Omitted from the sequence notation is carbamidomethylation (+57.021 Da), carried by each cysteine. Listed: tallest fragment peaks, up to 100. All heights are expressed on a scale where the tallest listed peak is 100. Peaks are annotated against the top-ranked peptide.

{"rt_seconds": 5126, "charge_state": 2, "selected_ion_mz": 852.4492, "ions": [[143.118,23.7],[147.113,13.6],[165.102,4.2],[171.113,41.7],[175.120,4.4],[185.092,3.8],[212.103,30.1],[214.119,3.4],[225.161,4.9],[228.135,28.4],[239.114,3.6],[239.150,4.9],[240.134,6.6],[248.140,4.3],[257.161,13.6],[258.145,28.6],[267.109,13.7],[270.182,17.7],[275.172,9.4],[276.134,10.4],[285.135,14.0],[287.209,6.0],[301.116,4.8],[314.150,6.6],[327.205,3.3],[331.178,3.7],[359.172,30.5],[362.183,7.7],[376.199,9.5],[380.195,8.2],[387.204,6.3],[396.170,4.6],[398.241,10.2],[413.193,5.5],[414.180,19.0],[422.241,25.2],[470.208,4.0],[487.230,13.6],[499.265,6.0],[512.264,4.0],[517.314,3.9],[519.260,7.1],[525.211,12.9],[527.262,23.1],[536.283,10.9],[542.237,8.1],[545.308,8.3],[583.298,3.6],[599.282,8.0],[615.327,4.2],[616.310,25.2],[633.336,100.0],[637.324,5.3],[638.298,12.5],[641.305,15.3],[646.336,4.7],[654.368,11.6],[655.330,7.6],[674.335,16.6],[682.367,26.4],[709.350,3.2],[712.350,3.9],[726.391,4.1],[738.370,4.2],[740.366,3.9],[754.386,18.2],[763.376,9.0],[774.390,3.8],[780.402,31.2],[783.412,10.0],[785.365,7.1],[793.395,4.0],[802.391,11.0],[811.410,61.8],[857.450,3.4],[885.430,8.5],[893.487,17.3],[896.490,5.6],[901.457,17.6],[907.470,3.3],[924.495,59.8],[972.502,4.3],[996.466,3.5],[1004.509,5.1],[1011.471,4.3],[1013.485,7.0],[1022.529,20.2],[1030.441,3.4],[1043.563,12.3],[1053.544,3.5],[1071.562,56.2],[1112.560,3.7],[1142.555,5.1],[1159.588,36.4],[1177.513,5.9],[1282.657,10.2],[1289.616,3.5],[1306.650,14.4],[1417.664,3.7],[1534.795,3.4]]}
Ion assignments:
ion	m/z
a(2)	143.118
y(1)	147.113
b(2)	171.113
internal PN	212.103
internal VQ	228.135
internal HE-28	239.114
internal QF-28	248.140
y(2)-18	257.161
y(2)-17	258.145
internal HE	267.109
b(3)	270.182
y(2)	275.172
internal QF	276.134
internal FH	285.135
internal VVQ	327.205
internal FPN	359.172
internal HEL-18	362.183
internal HEL	380.195
internal FHE-18	396.170
b(4)	398.241
internal QFH	413.193
internal FHE	414.180
y(3)	422.241
internal PNFQ	487.230
internal VQFH	512.264
a(5)	517.314
y(4)-17	519.260
internal FHEL	527.262
y(4)	536.283
internal QFHE	542.237
b(5)	545.308
y(5)-17	616.310
y(5)	633.336
a(6)	654.368
b(6)	682.367
y(11)-17^2	709.350
y(6)-17	763.376
y(6)	780.402
a(7)	783.412
b(7)-18	793.395
b(7)	811.410
y(7)	893.487
b(8)-17	907.470
b(8)	924.495
y(8)	1022.529
a(9)	1043.563
b(9)-18	1053.544
b(9)	1071.562
y(9)-17	1142.555
y(9)	1159.588
b(11)	1282.657
y(10)	1306.650
Sequences that fit:
1. AVVQFHELFPNFQK (confident, 99%)
Elemental formula: C82H118N20O20
Monoisotopic mass: 1702.8831 Da
Error: +0.4 ppm
Backbone bonds with an ion: 12 of 13
Neutral mass: 1702.884 Da
Residues the ladder does not order: A1-V2

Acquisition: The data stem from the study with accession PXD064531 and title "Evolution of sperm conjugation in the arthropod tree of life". Conditions of this sample: organism: Cuerna striata; material: spermatostyles (pooled from several males); extract: SDS-PAGE gel slice, in-gel tryptic digest; fraction: gel slice 3. The proteins had been digested by trypsin. Spectra from Orbitrap Fusion Lumos.